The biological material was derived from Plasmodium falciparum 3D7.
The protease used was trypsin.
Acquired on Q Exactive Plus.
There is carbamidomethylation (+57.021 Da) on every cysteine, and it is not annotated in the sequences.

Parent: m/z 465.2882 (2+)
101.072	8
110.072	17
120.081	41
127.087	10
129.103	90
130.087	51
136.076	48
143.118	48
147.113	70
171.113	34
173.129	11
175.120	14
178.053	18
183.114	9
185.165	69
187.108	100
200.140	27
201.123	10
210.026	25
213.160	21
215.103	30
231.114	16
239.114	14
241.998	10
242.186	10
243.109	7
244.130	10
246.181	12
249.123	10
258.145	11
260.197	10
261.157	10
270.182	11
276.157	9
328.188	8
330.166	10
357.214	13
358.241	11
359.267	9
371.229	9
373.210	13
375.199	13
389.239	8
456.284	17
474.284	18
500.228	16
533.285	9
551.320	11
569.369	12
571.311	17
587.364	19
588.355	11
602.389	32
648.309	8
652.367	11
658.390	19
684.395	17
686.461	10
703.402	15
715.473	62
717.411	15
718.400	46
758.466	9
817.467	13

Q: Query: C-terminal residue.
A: K = lysine.

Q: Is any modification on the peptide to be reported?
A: Negative.

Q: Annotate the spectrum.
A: y1+ +K = 147.113, y2+ +V = 246.181, y3+ +I = 359.267, y5+ +KD = 602.389, y6+ +L = 715.473, y6++ = 358.241, b2+ +DV = 215.103, b3+ +L = 328.188, b4+ +K = 456.284, b5+ +D = 571.311, b6+ +I = 684.395, y1-H2O+ = 129.103, y1-NH3+ = 130.087, a2+ = 187.108, internal LKD = 357.214

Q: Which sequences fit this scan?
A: DVLKDIVK (high, 99%)

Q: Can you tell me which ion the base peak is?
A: Peak at m/z 187.108, assigned a2+: the first 2 residues (DV), charge 1+, minus CO.

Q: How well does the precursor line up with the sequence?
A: From the calculated m/z, 465.2869, an error of +2.7 ppm follows.

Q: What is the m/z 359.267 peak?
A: The peak at m/z 359.267 is y3+: the last 3 residues (IVK), charge 1+.

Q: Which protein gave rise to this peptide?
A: V-type proton ATPase subunit D, putative (PF3D7_1341900, Q8IDS0), residues 46 to 53.